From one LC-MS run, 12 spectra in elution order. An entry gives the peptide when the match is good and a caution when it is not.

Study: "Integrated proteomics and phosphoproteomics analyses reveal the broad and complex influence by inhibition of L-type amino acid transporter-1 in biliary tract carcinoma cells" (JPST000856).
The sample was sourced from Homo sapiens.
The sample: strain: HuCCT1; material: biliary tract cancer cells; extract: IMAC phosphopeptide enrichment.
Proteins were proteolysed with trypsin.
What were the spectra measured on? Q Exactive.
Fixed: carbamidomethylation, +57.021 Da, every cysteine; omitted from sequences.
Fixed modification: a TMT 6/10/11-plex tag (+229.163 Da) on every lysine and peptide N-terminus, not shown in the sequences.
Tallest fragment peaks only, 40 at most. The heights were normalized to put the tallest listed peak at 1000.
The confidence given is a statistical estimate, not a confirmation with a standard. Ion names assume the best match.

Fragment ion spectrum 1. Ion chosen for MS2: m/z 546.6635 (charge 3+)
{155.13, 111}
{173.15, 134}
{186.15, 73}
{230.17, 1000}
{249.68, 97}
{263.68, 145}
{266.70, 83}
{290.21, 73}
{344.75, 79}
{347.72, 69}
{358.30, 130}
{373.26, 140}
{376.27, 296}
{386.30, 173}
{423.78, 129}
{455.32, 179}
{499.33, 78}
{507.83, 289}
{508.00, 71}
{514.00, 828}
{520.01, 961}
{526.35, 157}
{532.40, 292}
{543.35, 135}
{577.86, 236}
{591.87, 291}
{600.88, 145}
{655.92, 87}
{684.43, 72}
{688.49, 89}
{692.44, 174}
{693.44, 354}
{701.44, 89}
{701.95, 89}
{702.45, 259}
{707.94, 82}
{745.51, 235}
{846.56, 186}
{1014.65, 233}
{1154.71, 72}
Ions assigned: no assignments
ID: no reliable match
Observed mass: 1636.969 Da

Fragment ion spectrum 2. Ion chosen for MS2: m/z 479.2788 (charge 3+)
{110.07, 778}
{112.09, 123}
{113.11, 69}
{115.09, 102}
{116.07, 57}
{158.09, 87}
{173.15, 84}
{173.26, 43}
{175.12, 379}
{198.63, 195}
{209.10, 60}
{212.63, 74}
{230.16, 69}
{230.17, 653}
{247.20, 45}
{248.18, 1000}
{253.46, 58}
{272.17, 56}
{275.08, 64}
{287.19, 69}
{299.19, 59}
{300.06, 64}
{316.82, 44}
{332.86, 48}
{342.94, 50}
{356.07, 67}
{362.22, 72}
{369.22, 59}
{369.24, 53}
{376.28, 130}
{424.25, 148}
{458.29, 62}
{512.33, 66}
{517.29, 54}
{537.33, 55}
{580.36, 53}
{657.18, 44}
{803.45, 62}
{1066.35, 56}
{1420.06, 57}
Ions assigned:
mz,ion
110.07,immonium H
230.17,cleaved tag
424.25,b2+
376.28,y1+
112.09,immonium R-NH3
212.63,b2++
287.19,b1+
537.33,b3+
ID: GHISIRS(+79.97)K (unlikely, 30%); GHIS(+79.97)IRSK (unlikely, 20%)
Observed mass: 1434.815 Da

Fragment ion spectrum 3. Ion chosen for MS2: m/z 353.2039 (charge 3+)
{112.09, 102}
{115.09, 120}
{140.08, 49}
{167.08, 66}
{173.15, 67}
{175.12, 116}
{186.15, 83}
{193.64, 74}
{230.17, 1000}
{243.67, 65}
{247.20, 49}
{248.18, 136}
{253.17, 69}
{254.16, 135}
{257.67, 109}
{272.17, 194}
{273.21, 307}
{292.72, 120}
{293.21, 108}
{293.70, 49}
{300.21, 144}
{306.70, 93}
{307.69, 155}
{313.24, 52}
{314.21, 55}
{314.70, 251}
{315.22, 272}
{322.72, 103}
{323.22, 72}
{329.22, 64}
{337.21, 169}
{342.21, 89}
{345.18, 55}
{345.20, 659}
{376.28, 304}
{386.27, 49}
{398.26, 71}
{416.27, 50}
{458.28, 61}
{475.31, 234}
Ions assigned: no assignments
ID: not identified
Observed mass: 1056.590 Da

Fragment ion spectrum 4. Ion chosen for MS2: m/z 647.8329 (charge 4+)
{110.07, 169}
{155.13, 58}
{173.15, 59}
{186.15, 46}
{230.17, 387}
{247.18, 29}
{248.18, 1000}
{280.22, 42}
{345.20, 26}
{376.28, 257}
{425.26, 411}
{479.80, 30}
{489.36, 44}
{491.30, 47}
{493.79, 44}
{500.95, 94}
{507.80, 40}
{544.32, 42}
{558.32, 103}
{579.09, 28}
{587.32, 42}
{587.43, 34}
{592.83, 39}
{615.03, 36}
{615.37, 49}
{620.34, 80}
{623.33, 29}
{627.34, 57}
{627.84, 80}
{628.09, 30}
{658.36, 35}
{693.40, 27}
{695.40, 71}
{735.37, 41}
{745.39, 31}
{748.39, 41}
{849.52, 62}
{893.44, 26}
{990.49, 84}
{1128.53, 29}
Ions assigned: no assignments
ID: not identified
Observed mass: 2587.302 Da

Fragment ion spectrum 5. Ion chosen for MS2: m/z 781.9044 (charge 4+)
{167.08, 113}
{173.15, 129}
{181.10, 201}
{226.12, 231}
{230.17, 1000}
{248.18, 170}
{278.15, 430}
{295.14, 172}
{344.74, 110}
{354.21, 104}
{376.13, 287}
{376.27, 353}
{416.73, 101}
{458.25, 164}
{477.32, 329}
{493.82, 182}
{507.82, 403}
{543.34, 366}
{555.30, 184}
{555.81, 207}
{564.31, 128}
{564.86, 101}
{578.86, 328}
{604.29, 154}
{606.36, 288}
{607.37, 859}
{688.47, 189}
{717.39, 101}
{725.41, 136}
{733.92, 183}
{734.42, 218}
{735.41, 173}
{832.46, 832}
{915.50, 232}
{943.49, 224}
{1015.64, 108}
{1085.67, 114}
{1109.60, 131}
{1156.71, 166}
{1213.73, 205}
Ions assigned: no assignments
ID: none found
Observed mass: 3123.588 Da

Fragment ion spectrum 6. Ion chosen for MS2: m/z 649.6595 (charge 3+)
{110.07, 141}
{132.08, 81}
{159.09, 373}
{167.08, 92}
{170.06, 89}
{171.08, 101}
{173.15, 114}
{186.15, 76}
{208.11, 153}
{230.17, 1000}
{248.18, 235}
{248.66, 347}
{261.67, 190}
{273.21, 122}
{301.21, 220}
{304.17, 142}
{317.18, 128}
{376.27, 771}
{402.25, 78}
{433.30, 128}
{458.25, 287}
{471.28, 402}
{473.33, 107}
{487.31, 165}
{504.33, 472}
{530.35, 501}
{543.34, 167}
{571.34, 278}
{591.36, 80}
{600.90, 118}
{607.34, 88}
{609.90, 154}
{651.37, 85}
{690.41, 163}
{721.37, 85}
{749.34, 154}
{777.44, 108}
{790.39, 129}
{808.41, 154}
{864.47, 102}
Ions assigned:
mz,ion
230.17,cleaved tag
376.27,y1+
504.33,y2+
471.28,b3-H3PO4+
159.09,immonium W
301.21,b1+
487.31,y2-NH3+
690.41,y3+
749.34,b5-H2O+
273.21,a1+
777.44,y4+
864.47,y5+
402.25,b2+
ID: ATS(+79.97)PTQSTSSWQK (probable, 95%)
Intensity explained: 49%
Observed mass: 1945.957 Da

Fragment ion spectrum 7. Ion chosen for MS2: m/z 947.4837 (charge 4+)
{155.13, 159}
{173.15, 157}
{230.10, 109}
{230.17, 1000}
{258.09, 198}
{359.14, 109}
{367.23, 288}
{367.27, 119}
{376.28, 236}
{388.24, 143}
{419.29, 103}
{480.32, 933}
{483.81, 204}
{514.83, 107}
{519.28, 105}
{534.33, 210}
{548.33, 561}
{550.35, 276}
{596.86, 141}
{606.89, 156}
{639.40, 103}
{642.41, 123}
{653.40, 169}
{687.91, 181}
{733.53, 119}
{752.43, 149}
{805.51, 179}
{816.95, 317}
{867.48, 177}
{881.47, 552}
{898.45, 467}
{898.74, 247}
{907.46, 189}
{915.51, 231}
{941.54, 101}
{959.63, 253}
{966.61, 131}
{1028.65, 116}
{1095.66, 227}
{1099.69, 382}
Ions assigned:
mz,ion
230.17,cleaved tag
480.32,b2+
548.33,b5++
881.47,b11-H3PO4++
1099.69,y6-H3PO4+
816.95,b10-H3PO4++
367.23,b1+
550.35,y6-H3PO4++
959.63,y4+
376.28,y1+
915.51,y13-H3PO4++
1095.66,b5+
483.81,b4++
258.09,int PC
907.46,y12-NH3++
687.91,b8-H3PO4++
653.40,b7++
606.89,y7-H3PO4++
752.43,b9-H3PO4++
596.86,b6++
966.61,b4+
642.41,y8-H3PO4++
733.53,y2+
367.27,y2++
1028.65,y5-H3PO4+
359.14,int PCT
230.10,int PC-CO
514.83,y5-H3PO4++
419.29,b3++
ID: HIKEEPLS(+79.97)EEEPCTSTAIAS(+79.97)PEKK (confident, 99%)
Intensity explained: 79%
Observed mass: 3785.906 Da

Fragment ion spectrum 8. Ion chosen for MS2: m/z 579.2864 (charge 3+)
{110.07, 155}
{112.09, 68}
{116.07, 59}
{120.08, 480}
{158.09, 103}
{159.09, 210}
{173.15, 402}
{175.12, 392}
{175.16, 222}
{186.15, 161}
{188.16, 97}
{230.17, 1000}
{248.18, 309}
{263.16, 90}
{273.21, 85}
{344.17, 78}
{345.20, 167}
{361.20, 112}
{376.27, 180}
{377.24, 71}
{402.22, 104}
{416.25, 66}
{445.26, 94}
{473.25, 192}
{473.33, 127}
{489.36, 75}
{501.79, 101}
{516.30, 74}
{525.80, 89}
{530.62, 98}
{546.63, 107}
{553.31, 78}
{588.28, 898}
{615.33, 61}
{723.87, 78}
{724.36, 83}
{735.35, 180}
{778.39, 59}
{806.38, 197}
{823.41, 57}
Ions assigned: no assignments
ID: no confident match
Observed mass: 1734.837 Da

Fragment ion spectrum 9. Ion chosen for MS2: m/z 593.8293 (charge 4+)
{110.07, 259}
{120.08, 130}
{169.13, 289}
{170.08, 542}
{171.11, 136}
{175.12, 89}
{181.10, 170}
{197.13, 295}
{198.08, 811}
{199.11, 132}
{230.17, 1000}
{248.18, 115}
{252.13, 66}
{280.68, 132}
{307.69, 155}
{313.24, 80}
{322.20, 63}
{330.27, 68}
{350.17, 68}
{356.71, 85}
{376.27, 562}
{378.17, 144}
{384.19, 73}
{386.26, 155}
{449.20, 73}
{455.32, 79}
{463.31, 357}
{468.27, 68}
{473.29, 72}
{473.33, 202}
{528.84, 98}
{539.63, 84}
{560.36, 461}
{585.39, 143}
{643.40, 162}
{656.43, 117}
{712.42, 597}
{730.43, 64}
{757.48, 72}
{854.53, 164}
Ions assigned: no assignments
ID: not identified
Observed mass: 2371.288 Da

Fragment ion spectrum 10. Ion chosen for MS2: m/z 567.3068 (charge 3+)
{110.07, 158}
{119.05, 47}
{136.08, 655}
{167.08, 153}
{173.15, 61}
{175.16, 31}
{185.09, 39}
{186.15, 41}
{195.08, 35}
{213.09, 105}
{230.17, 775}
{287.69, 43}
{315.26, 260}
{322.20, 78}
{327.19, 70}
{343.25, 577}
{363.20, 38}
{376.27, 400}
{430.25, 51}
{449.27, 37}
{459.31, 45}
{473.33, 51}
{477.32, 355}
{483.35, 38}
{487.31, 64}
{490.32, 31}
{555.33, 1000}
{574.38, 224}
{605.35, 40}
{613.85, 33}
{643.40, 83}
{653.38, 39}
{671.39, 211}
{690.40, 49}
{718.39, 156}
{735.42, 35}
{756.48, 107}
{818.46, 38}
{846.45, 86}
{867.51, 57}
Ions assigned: no assignments
ID: unassigned
Observed mass: 1698.899 Da

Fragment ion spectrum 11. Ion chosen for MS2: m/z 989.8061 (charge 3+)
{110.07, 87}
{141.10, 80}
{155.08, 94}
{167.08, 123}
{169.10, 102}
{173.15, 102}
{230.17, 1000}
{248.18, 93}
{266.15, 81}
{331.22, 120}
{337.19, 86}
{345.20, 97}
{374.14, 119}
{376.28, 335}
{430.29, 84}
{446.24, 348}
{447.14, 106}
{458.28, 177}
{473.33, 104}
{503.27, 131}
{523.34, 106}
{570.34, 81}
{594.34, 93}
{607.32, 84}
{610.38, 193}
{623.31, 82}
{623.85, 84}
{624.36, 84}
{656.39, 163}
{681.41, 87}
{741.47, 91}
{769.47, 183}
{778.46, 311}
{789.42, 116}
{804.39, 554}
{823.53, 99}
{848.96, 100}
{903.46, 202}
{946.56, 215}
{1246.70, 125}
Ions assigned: no assignments
ID: unknown
Observed mass: 2966.396 Da

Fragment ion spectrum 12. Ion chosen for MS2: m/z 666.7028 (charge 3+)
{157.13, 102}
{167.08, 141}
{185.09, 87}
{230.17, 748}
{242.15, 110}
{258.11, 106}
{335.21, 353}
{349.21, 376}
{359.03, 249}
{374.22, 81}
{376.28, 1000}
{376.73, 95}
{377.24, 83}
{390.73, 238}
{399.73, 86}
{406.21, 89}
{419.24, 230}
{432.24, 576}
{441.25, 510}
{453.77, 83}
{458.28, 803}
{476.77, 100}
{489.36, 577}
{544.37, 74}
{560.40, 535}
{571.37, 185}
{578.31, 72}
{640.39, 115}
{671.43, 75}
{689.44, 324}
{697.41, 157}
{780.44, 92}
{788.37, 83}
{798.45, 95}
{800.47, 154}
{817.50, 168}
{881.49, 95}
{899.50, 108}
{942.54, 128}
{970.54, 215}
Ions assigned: no assignments
ID: no reliable match
Observed mass: 1997.087 Da